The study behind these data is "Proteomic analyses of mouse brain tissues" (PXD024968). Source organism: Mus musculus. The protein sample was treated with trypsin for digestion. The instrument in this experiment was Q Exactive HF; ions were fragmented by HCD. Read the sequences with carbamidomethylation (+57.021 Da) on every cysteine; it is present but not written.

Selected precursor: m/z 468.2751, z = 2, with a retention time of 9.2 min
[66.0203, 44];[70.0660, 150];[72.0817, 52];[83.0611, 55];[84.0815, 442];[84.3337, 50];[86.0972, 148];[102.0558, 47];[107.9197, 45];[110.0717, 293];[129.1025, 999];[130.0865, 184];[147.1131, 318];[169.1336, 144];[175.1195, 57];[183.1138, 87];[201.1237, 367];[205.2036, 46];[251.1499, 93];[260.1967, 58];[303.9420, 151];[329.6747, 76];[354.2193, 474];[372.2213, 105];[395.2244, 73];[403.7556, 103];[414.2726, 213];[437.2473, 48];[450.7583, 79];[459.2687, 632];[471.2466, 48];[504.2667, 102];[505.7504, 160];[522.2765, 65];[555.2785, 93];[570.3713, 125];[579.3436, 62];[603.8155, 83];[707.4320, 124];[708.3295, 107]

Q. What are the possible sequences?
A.
  EVHRPGLK - 99%

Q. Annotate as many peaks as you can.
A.
| m/z | ion |
|---|---|
| 70.0660 | immonium P |
| 72.0817 | immonium V |
| 84.0815 | immonium K-NH3 |
| 86.0972 | immonium L/I |
| 102.0558 | a1 |
| 110.0717 | immonium H |
| 129.1025 | y1-H2O |
| 130.0865 | y1-NH3 |
| 147.1131 | y1 |
| 201.1237 | a2 |
| 260.1967 | y2 |
| 329.6747 | b6-H2O++ |
| 354.2193 | y6++ |
| 395.2244 | b7++ |
| 403.7556 | y7++ |
| 414.2726 | y4 |
| 459.2687 | parent-H2O++ |
| 504.2667 | b4-H2O |
| 522.2765 | b4 |
| 570.3713 | y5 |
| 707.4320 | y6 |

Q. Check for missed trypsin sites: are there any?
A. No, none.

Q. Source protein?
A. Large ribosomal subunit protein uL3-like (Rpl3l, E9PWZ3), residues 59 to 66.

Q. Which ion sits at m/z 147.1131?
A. What appears at m/z 147.1131 is y1, namely the last residue (K), charge 1+.

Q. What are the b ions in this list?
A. b4 and b7.